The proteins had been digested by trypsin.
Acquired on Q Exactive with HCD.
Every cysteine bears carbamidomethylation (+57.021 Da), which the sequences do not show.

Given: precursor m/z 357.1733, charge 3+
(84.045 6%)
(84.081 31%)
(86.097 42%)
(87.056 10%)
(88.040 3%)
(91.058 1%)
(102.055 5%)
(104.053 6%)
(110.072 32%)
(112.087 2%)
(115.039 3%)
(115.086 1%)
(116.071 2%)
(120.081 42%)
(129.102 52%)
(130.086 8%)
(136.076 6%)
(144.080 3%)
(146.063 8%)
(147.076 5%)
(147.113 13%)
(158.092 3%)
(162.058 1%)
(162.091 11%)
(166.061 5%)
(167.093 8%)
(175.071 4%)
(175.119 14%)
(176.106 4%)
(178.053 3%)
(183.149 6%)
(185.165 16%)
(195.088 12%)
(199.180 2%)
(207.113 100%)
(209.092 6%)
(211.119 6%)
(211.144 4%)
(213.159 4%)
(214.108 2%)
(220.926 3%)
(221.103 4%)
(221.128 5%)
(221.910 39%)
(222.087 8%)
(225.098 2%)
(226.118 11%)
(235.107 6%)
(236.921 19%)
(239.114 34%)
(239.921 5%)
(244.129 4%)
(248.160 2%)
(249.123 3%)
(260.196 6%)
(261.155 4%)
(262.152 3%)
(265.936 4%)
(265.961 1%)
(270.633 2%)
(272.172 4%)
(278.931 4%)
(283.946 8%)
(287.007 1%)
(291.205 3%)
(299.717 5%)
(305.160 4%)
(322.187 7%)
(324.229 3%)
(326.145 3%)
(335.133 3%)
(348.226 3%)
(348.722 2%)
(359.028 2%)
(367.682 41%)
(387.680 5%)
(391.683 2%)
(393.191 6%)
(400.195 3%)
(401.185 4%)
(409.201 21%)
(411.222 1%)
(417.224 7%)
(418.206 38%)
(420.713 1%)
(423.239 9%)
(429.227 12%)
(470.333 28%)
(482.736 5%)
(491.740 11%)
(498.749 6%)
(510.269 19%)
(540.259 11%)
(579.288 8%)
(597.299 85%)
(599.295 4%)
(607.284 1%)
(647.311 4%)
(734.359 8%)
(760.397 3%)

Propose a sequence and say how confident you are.
SFTHSSTFR
P(correct): 99%
Alternatives: none close

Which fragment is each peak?
imm(H)	110.072
imm(R-NH3)	112.087
imm(F)	120.081
SS-CO internal	147.076
y1-NH3	158.092
SS internal	175.071
y1	175.119
a2	207.113
TH-CO internal	211.119
TH-H2O internal	221.103
FT-CO internal	221.128
HS internal	225.098
b2	235.107
TH internal	239.114
FT internal	249.123
y2-NH3	305.160
y2	322.187
THS internal	326.145
y6++	367.682
y7-H2O++	409.201
y7++	418.206
y3	423.239
y8-H2O++	482.736
y8++	491.740
y4	510.269
y5-H2O	579.288
y5	597.299
y6	734.359

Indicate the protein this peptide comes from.
Zinc finger protein 552 (ZNF552, Q9H707), residues 332 to 340.

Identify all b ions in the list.
b2.

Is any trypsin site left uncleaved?
No missed cleavages.

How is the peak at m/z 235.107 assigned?
The annotation at m/z 235.107 is b2, which stands for the first 2 residues (SF), charge 1+.